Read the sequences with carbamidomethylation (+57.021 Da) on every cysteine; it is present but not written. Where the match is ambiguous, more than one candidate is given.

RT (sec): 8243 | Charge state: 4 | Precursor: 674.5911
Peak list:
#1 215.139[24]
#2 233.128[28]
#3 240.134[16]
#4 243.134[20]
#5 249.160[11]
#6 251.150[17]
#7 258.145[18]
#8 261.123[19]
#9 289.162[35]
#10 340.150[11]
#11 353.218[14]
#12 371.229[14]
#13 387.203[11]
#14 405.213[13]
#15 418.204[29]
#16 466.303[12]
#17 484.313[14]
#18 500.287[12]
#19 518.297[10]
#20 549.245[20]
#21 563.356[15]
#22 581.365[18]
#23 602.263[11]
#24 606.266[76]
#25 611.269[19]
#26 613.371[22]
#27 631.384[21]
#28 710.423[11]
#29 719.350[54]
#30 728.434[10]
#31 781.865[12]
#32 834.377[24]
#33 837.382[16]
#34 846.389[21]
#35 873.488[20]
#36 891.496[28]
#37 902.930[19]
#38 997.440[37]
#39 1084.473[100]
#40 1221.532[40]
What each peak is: int. LE-CO (215.14), int. PY-CO (233.13), b2-H2O (240.13), int. LE (243.13), int. LH (251.15), b2 (258.15), int. PY (261.12), y2 (289.16), b3-H2O (353.22), b3 (371.23), y3 (418.20), b4-H2O (466.30), b4 (484.31), y4 (549.25), y10-H2O++ (602.26), y5 (606.27), y10++ (611.27), b5-H2O (613.37), b5 (631.38), b6-H2O (710.42), y6 (719.35), b6 (728.43), y13++ (781.87), y7 (834.38), y14-H2O++ (837.38), y14++ (846.39), b7-H2O (873.49), b7 (891.50), y15++ (902.93), y8 (997.44), y9 (1084.47), y10 (1221.53)
Proposed sequence: EKLIFPYLELDLHSYDLGMENR
Estimated probability: 99%
Modifications: none; Molecular formula: C123H187N29O37S; Calculated monoisotopic mass: 2694.3363 Da; Mass error: -0.4 ppm; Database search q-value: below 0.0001; Protein match: Isocitrate dehydrogenase [NADP] (idh1, A0A8C4IYQ0); Taxon: Dicentrarchus labrax

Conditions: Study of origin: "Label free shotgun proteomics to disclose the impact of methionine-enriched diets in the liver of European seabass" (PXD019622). The biological source of the sample is Dicentrarchus labrax. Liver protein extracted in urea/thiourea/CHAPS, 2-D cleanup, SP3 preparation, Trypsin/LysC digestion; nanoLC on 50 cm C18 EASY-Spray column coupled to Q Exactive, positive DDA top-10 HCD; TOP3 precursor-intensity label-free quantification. Recorded for this sample: material: liver; time: 85 days of feeding. The protease used was trypsin. What were the spectra measured on? Q Exactive.